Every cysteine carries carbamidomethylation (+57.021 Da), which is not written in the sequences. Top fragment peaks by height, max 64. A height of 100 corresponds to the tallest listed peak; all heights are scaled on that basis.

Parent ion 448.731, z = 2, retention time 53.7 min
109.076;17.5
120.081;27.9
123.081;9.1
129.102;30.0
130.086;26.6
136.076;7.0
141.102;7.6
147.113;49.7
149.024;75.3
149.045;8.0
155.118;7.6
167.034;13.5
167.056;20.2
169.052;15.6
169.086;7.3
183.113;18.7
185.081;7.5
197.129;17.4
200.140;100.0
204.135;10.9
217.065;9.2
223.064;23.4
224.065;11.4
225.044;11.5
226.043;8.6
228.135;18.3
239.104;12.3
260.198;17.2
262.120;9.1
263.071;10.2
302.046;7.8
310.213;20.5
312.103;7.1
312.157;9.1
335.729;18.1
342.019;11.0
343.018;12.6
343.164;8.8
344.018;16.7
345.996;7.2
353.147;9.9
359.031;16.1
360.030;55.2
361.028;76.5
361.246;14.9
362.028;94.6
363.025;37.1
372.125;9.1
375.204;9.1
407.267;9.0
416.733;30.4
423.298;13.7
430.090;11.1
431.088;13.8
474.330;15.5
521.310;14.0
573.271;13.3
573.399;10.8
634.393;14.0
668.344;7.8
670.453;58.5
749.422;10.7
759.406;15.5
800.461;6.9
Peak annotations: [(147.113, "y1 +K"), (260.198, "y2 +L"), (407.267, "y3 +F"), (521.310, "y4 +N"), (634.393, "y5 +L"), (749.422, "y6 +D"), (263.071, "b2 +M[Oxidation]D"), (129.102, "y1-18"), (130.086, "y1-17"), (312.157, "b3-64"), (573.271, "b5-64"), (416.733, "precursor-64^2+"), (120.081, "imm. F")]
Matches:
1. M[Oxidation]DLNFLK 90%
Modified residues: oxidation on M1 | Formula: C40H65N9O12S | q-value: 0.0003 | Species: Plasmodium berghei | Order not shown by the fragments: none
Likely co-fragmented peptide: NIPVILTK [z=2] - b2 228.135, y3 361.246, y4 474.330, y5 573.399, y6 670.453

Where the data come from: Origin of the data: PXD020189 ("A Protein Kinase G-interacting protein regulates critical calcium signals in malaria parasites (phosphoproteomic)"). Sample organism: Plasmodium berghei ANKA. Conditions of this sample: strain: ANKA. Protease: trypsin. Mass spectrometer used: Orbitrap Fusion Lumos.